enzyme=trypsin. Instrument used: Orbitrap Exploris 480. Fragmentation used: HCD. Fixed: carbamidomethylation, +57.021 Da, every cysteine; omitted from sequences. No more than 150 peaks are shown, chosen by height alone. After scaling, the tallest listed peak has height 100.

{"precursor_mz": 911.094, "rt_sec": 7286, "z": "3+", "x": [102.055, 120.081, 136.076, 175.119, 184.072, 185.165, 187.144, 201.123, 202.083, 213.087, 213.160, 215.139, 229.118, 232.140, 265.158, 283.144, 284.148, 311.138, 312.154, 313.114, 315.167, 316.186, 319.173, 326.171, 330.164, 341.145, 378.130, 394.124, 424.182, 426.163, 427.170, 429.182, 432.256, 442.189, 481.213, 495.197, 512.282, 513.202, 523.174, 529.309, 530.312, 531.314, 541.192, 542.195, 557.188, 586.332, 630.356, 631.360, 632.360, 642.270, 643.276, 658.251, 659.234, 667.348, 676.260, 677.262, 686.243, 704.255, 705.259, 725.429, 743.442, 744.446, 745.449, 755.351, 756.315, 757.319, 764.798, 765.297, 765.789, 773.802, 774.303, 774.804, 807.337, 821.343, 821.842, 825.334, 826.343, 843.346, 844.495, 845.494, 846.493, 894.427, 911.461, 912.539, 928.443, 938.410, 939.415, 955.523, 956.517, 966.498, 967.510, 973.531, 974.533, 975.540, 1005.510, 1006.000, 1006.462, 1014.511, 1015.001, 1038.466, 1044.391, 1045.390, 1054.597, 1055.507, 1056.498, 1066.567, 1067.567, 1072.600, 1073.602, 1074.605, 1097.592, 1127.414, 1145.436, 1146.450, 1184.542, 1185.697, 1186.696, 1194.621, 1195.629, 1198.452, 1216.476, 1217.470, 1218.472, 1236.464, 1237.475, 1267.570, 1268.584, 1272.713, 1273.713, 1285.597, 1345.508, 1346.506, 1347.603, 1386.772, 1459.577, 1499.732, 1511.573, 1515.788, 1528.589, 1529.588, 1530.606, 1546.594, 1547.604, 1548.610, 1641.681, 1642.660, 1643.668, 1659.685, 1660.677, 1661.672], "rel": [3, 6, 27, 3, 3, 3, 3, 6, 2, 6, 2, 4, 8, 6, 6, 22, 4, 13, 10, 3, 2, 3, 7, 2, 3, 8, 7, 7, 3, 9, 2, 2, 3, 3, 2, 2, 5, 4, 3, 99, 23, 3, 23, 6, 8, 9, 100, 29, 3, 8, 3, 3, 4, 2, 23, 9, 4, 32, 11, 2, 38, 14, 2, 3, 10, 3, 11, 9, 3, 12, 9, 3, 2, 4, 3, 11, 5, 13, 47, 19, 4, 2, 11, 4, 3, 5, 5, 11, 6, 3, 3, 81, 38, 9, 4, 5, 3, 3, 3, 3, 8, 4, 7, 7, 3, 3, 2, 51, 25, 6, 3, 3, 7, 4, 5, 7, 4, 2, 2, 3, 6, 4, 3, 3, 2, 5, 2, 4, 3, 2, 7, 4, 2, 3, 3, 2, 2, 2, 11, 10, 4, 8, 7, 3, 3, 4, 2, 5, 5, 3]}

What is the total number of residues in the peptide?
24 residues.

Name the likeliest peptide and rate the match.
- YFDDYPDQTAENSLVETLTPLSGR | very strong, 99%

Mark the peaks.
imm(E) at 102.055; imm(F) at 120.081; imm(Y) at 136.076; y1+ at 175.119; internal-NS-H2O at 184.072; internal-LV-CO at 185.165; internal-TL-CO at 187.144; internal-SL at 201.123; internal-NS at 202.083; internal-PD at 213.087; internal-LV at 213.160; internal-TL at 215.139; internal-VE at 229.118; y2+ at 232.140; y5++ at 265.158; a2+ at 283.144; a2+ isotope at 284.148; b2+ at 311.138; internal-VET-H2O at 312.154; internal-NSL at 315.167; internal-TLT at 316.186; y3+ at 319.173; internal-VET at 330.164; internal-PDQ at 341.145; internal-FDD at 378.130; internal-DDY at 394.124; b3+ at 426.163; b3+ isotope at 427.170; y4+ at 432.256; y5-NH3+ at 512.282; y5+ at 529.309; y5+ isotope at 530.312; y5+ 2nd isotope at 531.314; b4+ at 541.192; b4+ isotope at 542.195; y6+ at 630.356; y6+ isotope at 631.360; y6+ 2nd isotope at 632.360; internal-PDQTAE at 642.270; internal-PDQTAE isotope at 643.276; a5+ at 676.260; a5+ isotope at 677.262; b5-H2O+ at 686.243; b5+ at 704.255; b5+ isotope at 705.259; y7-H2O+ at 725.429; y7+ at 743.442; y7+ isotope at 744.446; y7+ 2nd isotope at 745.449; y8+ at 844.495; y8+ isotope at 845.494; y8+ 2nd isotope at 846.493; y9-H2O+ at 955.523; y9+ at 973.531; y9+ isotope at 974.533; y9+ 2nd isotope at 975.540; y19-H2O++ at 1005.510; y19-NH3++ at 1006.000; y19++ at 1014.511; b8+ at 1044.391; b8+ isotope at 1045.390; y10-H2O+ at 1054.597; y10+ at 1072.600; y10+ isotope at 1073.602; y10+ 2nd isotope at 1074.605; b9+ at 1145.436; b10+ at 1216.476; b10+ isotope at 1217.470; b10+ 2nd isotope at 1218.472; y12+ at 1272.713; y12+ isotope at 1273.713; b11+ at 1345.508; b11+ isotope at 1346.506; b12+ at 1459.577; y14+ at 1515.788; b13-H2O+ at 1528.589; b13-H2O+ isotope at 1529.588; b13+ at 1546.594; b13+ isotope at 1547.604; b13+ 2nd isotope at 1548.610; b14-H2O+ at 1641.681; b14-NH3+ at 1642.660; b14-NH3+ isotope at 1643.668; b14+ at 1659.685; b14+ isotope at 1660.677; b14+ 2nd isotope at 1661.672

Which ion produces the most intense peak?
mz=630.356; ion=y6+; description=the last 6 residues (TPLSGR), charge 1+

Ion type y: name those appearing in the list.
y1, y2, y3, y4, y5, y6, y7, y8, y9, y10, y12, y14 and y19.

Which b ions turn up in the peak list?
b2, b3, b4, b5, b8, b9, b10, b11, b12, b13 and b14.